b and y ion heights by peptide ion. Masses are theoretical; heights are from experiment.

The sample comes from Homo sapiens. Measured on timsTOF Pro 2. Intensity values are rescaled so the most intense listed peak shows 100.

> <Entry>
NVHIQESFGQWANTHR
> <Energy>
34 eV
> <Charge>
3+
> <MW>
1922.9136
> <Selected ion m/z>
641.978
#Product m/z,INTENSITY %,assignment
730.837,100.0,y12++
598.306,36.9,y5
478.235,36.1,b8++
721.363,35.0,b6
1140.543,30.6,b10
464.262,27.0,b4
969.465,26.4,y8
808.395,24.4,b7
784.385,18.3,y6
592.320,18.1,b5
1012.485,15.8,b9
527.268,15.6,y4
485.236,13.6,y8++

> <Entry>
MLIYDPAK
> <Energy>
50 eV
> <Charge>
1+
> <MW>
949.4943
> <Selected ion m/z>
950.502
#Product m/z,INTENSITY %,assignment
218.150,100.0,y2
593.293,57.7,y5
315.203,51.8,y3
636.306,50.0,b5
804.396,38.7,b7

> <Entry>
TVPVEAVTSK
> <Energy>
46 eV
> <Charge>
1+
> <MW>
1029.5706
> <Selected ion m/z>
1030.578
#Product m/z,INTENSITY %,assignment
830.462,100.0,y8
505.298,69.9,y5
634.341,64.6,y6
597.324,63.1,b6
696.393,62.4,b7

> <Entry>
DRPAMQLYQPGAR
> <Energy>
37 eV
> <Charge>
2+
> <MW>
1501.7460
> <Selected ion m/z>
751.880
#Product m/z,INTENSITY %,assignment
400.230,100.0,y4
528.289,68.0,y5
440.225,41.7,b4
812.408,39.8,b7
1063.535,36.4,y9
691.352,35.4,y6
699.324,28.6,b6
804.436,27.7,y7
975.472,24.8,b8
1231.625,16.0,y11

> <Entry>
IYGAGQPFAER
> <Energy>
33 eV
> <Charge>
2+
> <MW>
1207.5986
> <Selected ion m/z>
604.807
#Product m/z,INTENSITY %,assignment
932.458,100.0,y9
619.320,96.1,y5
875.437,56.3,y8
375.199,53.4,y3
590.293,50.0,b6
747.378,42.7,y6
462.235,37.4,b5
334.176,28.6,b3
804.400,24.3,y7
1095.522,21.4,y10